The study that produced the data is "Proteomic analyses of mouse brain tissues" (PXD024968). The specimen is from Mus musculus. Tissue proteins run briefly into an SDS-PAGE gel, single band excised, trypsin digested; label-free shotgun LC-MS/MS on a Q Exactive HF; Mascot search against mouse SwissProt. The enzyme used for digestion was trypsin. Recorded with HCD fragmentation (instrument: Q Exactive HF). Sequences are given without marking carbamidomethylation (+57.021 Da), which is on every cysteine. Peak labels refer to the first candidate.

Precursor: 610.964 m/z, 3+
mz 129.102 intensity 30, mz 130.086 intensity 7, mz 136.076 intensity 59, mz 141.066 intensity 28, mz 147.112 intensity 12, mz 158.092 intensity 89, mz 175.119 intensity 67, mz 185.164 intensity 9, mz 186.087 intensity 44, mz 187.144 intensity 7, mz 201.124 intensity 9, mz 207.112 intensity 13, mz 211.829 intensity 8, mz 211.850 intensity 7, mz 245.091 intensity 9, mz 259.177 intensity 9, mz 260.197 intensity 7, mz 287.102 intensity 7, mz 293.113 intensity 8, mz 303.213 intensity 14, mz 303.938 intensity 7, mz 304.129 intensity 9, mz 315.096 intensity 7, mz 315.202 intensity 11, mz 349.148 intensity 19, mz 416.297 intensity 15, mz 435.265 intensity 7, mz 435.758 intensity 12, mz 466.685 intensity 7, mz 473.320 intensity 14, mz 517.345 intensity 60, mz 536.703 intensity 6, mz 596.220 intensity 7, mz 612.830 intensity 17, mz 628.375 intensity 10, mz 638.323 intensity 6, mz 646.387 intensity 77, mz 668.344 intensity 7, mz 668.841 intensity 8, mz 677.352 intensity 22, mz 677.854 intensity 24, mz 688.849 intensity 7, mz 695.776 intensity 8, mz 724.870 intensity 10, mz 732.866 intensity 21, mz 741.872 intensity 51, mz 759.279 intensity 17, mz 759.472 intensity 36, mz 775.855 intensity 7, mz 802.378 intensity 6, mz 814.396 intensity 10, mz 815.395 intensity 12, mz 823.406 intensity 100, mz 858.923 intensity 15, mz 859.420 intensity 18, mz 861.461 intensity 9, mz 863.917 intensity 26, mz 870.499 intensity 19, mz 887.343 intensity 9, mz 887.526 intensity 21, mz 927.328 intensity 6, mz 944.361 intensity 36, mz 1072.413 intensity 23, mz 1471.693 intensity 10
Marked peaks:
mz,ion
175.119,y1 +R
303.213,y2 +K
416.297,y3 +L
517.345,y4 +T
259.177,y4^2
646.387,y5 +E
759.472,y6 +L
887.526,y7 +Q
677.352,y11^2
741.872,y12^2 +E
823.406,y13^2 +Y
858.923,y14^2 +A
186.087,b2 +NA
349.148,b3 +Y
944.361,b8
1072.413,b9 +Q
628.375,y5-18
870.499,y7-17
435.265,y7-18^2
435.758,y7-17^2
668.344,y11-18^2
668.841,y11-17^2
732.866,y12-18^2
814.396,y13-18^2
927.328,b8-17
158.092,a2
201.124,internal-SL
293.113,internal-YE
136.076,immonium Y
677.854,y11^2 M+1
859.420,y14^2 M+1
Possible peptides: {"NAYEESLDQLETLKR, carrying a sodium ion in place of a proton (+21.982 Da) at an undetermined site": 0.90}
Neutral mass: 1829.870 Da